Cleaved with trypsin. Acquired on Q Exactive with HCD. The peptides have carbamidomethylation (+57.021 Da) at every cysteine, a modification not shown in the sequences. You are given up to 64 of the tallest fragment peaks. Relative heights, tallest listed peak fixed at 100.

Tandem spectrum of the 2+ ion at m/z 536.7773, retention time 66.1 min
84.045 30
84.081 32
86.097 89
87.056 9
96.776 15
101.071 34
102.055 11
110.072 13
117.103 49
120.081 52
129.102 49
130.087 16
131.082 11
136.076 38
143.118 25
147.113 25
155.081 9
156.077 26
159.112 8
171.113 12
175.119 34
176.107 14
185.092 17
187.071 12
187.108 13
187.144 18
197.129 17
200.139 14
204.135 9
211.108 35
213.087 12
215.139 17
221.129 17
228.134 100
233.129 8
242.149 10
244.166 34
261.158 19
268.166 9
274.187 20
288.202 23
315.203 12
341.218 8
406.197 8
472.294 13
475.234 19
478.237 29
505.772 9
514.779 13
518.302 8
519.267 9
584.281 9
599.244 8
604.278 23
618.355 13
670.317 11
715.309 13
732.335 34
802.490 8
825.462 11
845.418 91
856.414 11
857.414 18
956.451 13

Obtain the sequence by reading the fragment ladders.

The precursor at m/z 536.7773, charge 2+, has a neutral mass of 1071.540 Da.

y-ion series, C-terminus onward, starting at 19.018 (water plus a proton):
y1 147.113: +128.095 = K
y2 244.166: +97.053 = P
y3 315.203: +71.037 = A
y4 475.234: +160.031 = C(+57.02)
y5 604.278: +129.044 = E
y6 732.335: +128.057 = Q
y7 845.418: +113.083 = L/I
From the last y ion to the intact peptide (MH+): 227.13 = a gap, perhaps A + R, or L/I + N, or Q + V

For the b series, read from the N-terminus and start from a proton (1.007):
b2 228.134: +227.127 = a gap, perhaps A + R, or L/I + N, or Q + V
b3 341.218: +113.084 = L/I

The steps fix [227.127]LQECAPK, where a mass stands for residues that they leave open. L stands for leucine or isoleucine, which have the same mass.

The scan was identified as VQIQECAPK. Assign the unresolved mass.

227.127: VQ, 227.127 by calculation
Whole peptide: calculated 1071.538 Da, measured 1071.540.

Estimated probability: 0.99
Assigned peaks: 84.045 -> imm. E-H2O | 84.081 -> imm. K-NH3 | 86.097 -> imm. L/I | 101.071 -> imm. Q | 102.055 -> imm. E | 129.102 -> y1-H2O | 130.087 -> y1-NH3 | 147.113 -> y1 | 200.139 -> a2 | 211.108 -> b2-NH3 | 228.134 -> b2 | 244.166 -> y2 | 315.203 -> y3 | 341.218 -> b3 | 475.234 -> y4 | 478.237 -> y8-H2O^2 | 604.278 -> y5 | 715.309 -> y6-NH3 | 732.335 -> y6 | 845.418 -> y7 | 956.451 -> y8-NH3